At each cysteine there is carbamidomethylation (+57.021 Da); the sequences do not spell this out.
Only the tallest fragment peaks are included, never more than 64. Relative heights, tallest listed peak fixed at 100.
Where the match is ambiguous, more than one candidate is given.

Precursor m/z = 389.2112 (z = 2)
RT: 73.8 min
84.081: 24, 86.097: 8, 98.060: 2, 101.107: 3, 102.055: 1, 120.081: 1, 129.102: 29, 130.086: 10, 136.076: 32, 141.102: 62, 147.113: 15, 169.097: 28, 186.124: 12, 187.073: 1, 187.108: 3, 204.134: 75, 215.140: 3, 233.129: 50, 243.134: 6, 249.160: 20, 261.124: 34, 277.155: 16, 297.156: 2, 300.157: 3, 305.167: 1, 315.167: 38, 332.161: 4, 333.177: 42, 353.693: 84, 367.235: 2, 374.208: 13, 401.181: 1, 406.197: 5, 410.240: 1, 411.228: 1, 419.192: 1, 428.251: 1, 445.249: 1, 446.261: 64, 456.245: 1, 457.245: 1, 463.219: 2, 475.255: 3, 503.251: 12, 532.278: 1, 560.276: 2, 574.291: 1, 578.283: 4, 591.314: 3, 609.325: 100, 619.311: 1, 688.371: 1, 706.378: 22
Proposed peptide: APYLEGK
How sure: very high, 99%
Competing matches: none
Bond coverage: 6 of 6; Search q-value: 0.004; Neutral mass: 776.408 Da; Stretches of unproven order: none
Explained peaks:
- immonium K-NH3, 84.08
- immonium L/I, 86.10
- immonium K, 101.11
- immonium E, 102.06
- y(1)-H2O, 129.10
- y(1)-NH3, 130.09
- immonium Y, 136.08
- a(2), 141.10
- y(1), 147.11
- b(2), 169.10
- y(2)-H2O, 186.12
- int(EG), 187.07
- y(2)-NH3, 187.11
- y(2), 204.13
- int(LE-CO), 215.14
- int(PY-CO), 233.13
- int(LE), 243.13
- int(YL-CO), 249.16
- int(PY), 261.12
- int(YL), 277.16
- int(LEG), 300.16
- y(5)++, 305.17
- y(3)-H2O, 315.17
- b(3), 332.16
- y(3), 333.18
- y(6)++, 353.69
- int(PYL), 374.21
- int(YLE), 406.20
- y(4)-H2O, 428.25
- b(4), 445.25
- y(4), 446.26
- int(YLEG), 463.22
- int(PYLE), 503.25
- int(PYLEG), 560.28
- b(5), 574.29
- y(5)-H2O, 591.31
- y(5), 609.33
- y(6)-H2O, 688.37
- y(6), 706.38

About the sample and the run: Sample origin: Bombyx mori. enzyme=trypsin. Which instrument and fragmentation? Orbitrap Exploris 480 and HCD.